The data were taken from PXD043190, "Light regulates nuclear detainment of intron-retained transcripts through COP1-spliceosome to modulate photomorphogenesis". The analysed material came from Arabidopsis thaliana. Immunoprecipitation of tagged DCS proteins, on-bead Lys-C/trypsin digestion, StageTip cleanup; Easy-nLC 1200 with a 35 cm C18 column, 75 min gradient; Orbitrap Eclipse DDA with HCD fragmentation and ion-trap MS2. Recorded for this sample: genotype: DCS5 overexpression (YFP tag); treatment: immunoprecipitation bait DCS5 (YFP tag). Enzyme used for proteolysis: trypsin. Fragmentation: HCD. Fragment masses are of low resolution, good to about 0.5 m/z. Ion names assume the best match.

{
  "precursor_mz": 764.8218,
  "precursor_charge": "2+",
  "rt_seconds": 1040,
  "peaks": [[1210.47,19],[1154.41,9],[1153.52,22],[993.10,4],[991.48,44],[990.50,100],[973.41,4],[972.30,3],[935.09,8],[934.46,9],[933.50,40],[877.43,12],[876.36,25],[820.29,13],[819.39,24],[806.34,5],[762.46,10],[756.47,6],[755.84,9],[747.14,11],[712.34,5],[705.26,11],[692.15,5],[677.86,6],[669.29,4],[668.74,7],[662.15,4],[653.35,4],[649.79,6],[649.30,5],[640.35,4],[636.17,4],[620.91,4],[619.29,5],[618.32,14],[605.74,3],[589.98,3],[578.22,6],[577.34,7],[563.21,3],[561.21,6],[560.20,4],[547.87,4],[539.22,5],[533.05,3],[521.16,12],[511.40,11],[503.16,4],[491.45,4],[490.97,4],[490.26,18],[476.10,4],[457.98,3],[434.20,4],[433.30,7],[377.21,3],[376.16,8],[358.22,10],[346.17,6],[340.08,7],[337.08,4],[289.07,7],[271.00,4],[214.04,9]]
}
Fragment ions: 289.07: y(2) +NR, 346.17: y(3) +G, 433.30: y(4) +S, 490.26: y(5) +G, 561.21: y(6) +A, 618.32: y(7) +G, 705.26: y(8) +S, 762.46: y(9) +G, 819.39: y(10) +G, 876.36: y(11) +G, 933.50: y(12) +G, 990.50: y(13) +G, 1153.52: y(14) +Y, 577.34: y(14)²⁺, 1210.47: y(15) +G, 605.74: y(15)²⁺, 649.30: y(16)²⁺ +S, 677.86: y(17)²⁺ +G, 376.16: b(5), 539.22: b(6) +Y, 653.35: b(8) +GG, 973.41: y(13)-NH3, 214.04: b(3)-H2O, 358.22: b(5)-H2O, 521.16: b(6)-H2O, 806.34: b(11)-H2O, 755.84: parent-H2O²⁺, 619.29: y(7) iso1, 820.29: y(10) iso1, 877.43: y(11) iso1, 934.46: y(12) iso1, 991.48: y(13) iso1, 1154.41: y(14) iso1
Assignment: SSGSGYGGGGGSGAGSGNR
Reliability: near certain, 99%
Modified residues: none; Elemental formula: C57H89N23O27; Matched intensity: 76%; Observed mass: 1527.629 Da; Specificity: one end was not made by the enzyme